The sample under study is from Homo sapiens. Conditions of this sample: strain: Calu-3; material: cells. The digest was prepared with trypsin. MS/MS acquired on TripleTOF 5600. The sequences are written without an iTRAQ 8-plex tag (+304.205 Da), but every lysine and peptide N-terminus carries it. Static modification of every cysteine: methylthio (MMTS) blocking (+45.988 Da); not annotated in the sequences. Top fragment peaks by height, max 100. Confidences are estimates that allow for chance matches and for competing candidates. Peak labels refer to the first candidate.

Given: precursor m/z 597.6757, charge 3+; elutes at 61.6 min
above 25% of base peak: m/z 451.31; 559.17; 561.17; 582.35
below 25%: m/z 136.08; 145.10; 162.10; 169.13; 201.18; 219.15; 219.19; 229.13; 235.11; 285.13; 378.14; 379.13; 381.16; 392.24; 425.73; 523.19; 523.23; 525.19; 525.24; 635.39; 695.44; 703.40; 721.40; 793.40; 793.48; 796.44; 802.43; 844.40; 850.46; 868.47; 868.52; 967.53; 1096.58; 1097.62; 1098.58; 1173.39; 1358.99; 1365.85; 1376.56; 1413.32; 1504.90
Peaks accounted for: y1 +K = 451.31; y3 +LM = 695.44; b1 +S = 392.24; b4 +LES = 721.40; b5 +F = 868.47; b6 +V = 967.53; b7 +E = 1096.58; b4-H2O = 703.40; b5-H2O = 850.46
Proposed peptides:
1) SLESFVELMK - 99%
Mass error: -3.2 ppm
Protein match: Keratin, type II cytoskeletal 80 (KRT80, Q6KB66)
Observed mass: 1790.005 Da
Stretches of unproven order: L2-S4, L8-M9